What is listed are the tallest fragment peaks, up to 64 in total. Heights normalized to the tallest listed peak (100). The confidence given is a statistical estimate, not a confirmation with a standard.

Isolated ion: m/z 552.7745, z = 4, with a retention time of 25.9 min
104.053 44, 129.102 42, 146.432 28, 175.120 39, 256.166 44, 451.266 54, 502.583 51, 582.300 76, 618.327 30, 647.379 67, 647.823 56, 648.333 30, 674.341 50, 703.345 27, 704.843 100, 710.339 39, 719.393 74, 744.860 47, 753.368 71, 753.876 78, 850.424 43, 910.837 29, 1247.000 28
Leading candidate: AKIDMGSPNMNMRDPVIYR
Estimated probability: 0.90
PTMs: none; Monoisotopic mass: 2207.0649 Da; Precursor mass error: +1.8 ppm; Matched intensity: 62%; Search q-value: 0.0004; Precursor neutral mass: 2207.069 Da; Stretches of unproven order: A1-S7, N11-D14, P15-V16, I17-Y18
Fragment annotation: 104.053 is M immonium, 175.120 is y1, 451.266 is y3, 502.583 is y12+++, 582.300 is y9++, 647.379 is y5, 647.823 is y10++, 703.345 is b7, 704.843 is y11++, 744.860 is y12-NH3++, 753.368 is y12++, 753.876 is y12++ M+1

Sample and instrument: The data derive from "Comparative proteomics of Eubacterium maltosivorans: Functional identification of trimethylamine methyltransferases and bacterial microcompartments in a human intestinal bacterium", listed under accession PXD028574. The sample was prepared from Eubacterium maltosivorans. Enzyme: trypsin. Fragment spectra were generated by HCD and measured on Orbitrap Exploris 480.